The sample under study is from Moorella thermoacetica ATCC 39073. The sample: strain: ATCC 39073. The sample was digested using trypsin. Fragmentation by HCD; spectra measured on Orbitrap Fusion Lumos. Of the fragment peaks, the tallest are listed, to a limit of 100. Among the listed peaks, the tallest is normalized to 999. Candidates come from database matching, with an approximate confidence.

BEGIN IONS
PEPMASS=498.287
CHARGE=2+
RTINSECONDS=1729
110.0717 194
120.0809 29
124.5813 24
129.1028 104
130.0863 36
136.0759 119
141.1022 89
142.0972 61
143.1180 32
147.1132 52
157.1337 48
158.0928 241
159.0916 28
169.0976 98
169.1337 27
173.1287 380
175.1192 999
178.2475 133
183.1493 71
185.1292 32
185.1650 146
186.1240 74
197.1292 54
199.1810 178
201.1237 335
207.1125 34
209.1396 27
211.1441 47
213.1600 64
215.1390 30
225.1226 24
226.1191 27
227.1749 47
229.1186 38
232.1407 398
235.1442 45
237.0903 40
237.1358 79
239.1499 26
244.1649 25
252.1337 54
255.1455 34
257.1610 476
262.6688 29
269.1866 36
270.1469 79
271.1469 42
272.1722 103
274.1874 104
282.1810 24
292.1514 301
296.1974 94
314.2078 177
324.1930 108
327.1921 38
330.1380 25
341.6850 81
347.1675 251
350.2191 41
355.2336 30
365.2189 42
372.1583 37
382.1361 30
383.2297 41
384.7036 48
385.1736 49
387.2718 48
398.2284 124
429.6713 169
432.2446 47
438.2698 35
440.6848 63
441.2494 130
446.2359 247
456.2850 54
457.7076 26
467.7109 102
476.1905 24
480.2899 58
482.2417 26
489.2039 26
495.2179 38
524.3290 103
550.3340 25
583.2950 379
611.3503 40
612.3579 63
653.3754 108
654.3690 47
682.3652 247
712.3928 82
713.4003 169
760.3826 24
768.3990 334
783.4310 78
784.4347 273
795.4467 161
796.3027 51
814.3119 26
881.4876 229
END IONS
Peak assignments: y1 +R (175.1192), y2 +G (232.1407), y3 +D (347.1675), y4 +V (446.2359), y5 +H (583.2950), y5^2 (292.1514), y6 +V (682.3652), y6^2 (341.6850), y7 +L (795.4467), y7^2 (398.2284), b2 +SL (201.1237), b3 +L (314.2078), b5 +VH (550.3340), y1-NH3 (158.0928), y3-NH3 (330.1380), b3-H2O (296.1974), a2 (173.1287), internal LV-CO (185.1650), internal LL-CO (199.1810), internal VH-CO (209.1396), internal LV (213.1600), internal LL (227.1749), internal VH (237.1358), internal LVH (350.2191), imm(H) (110.0717)
Peptide call: SLLVHVDGR
Confidence: confident
Modified residues: none
Explained intensity: 50%
Bond coverage: 7 of 8
Neutral mass: 994.559 Da
Residues whose order the peaks leave open: S1-L2